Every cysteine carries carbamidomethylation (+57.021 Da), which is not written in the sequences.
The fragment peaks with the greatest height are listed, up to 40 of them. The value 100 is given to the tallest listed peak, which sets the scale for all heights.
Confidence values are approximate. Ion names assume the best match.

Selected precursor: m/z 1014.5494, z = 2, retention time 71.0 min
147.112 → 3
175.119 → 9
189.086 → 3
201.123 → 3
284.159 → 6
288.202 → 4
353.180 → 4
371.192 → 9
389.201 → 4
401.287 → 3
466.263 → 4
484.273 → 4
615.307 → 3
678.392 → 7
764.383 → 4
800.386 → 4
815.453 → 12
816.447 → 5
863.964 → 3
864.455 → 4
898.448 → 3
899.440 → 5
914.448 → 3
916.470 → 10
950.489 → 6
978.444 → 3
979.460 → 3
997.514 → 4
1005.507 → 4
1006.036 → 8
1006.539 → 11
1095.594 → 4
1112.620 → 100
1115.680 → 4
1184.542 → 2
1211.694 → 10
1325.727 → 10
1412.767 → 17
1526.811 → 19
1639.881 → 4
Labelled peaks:
| m/z | ion |
|---|---|
| 175.119 | y1 |
| 189.086 | b2 |
| 201.123 | int SL |
| 284.159 | b3-H2O |
| 288.202 | y2 |
| 371.192 | b4-H2O |
| 389.201 | b4 |
| 401.287 | y3 |
| 484.273 | b5-H2O |
| 678.392 | y5 |
| 800.386 | b8-NH3 |
| 815.453 | y6 |
| 863.964 | y15^2 |
| 899.440 | b9-NH3 |
| 916.470 | b9 |
| 1006.036 | parent-NH3^2 |
| 1006.539 | parent-NH3^2+i |
| 1095.594 | y9-NH3 |
| 1112.620 | y9 |
| 1211.694 | y10 |
| 1325.727 | y11 |
| 1412.767 | y12 |
| 1526.811 | y13 |
| 1639.881 | y14 |
Peptide call: TSLSLNSNVPSLHNYLLR
How sure: 99%
Chemical formula: C89H146N26O28; Calculated mass: 2027.0800 Da; Error: +2.1 ppm; Intensity explained: 82%; Bond coverage: 13 of 17; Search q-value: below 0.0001; Taxon: Nasonia vitripennis; Observed mass: 2027.084 Da; Stretches of unproven order: T1-S2, P10-L12, N14-Y15

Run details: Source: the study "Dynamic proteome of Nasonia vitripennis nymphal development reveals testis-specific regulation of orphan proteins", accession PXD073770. Sampled organism(s): Nasonia vitripennis. Enzymatic digestion was performed using trypsin. The instrument used was Q Exactive HF.